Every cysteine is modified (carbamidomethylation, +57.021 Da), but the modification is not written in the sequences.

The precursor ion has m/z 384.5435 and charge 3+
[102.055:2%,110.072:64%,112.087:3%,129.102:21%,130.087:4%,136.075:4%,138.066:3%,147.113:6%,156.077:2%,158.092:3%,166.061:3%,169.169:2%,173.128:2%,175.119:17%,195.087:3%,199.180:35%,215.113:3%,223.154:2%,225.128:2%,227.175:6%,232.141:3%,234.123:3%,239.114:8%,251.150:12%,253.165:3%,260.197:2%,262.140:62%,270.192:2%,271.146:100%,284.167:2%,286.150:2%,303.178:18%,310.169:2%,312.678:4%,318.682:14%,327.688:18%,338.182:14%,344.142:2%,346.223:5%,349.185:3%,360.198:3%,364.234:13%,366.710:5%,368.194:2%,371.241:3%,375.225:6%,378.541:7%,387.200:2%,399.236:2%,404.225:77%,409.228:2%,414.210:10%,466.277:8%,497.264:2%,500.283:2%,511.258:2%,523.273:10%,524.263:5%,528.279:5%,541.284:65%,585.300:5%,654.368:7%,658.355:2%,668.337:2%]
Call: LREEGTKYR
Confidence in the match: strong
Modifications: none; Formula: C49H82N16O16; Precursor mass error: -0.7 ppm; Backbone bonds with an ion: 7 of 8; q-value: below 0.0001; Measured neutral mass: 1150.609 Da; Order not fixed by the main ion series: L1-R2
Matched peaks:
[102.055:2% E immonium,110.072:64% ?,112.087:3% R-NH3 immonium,129.102:21% ?,130.087:4% ?,136.075:4% Y immonium,138.066:3% ?,147.113:6% ?,156.077:2% ?,158.092:3% y1-NH3,166.061:3% ?,169.169:2% ?,173.128:2% ?,175.119:17% y1,195.087:3% ?,199.180:35% ?,215.113:3% ?,223.154:2% ?,225.128:2% y3-NH3 2+,227.175:6% ?,232.141:3% ?,234.123:3% ?,239.114:8% ?,251.150:12% ?,253.165:3% b2-NH3,260.197:2% ?,262.140:62% ?,270.192:2% b2,271.146:100% ?,284.167:2% y4 2+,286.150:2% ?,303.178:18% ?,310.169:2% ?,312.678:4% y5 2+,318.682:14% ?,327.688:18% ?,338.182:14% y2,344.142:2% ?,346.223:5% ?,349.185:3% ?,360.198:3% ?,364.234:13% ?,366.710:5% ?,368.194:2% y6-H2O 2+,371.241:3% a3,375.225:6% ?,378.541:7% precursor-H2O 3+,387.200:2% ?,399.236:2% b3,404.225:77% ?,409.228:2% ?,414.210:10% ?,466.277:8% y3,497.264:2% ?,500.283:2% a4,511.258:2% b4-NH3,523.273:10% ?,524.263:5% ?,528.279:5% b4,541.284:65% ?,585.300:5% b5,654.368:7% ?,658.355:2% ?,668.337:2% b6-H2O]

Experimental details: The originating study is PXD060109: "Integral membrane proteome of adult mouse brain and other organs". The sample material stems from Mus musculus. The sample: genotype: wild type; material: kidney; extract: integral membrane fraction (carbonate-extracted); time: adult. Enzyme used for proteolysis: trypsin.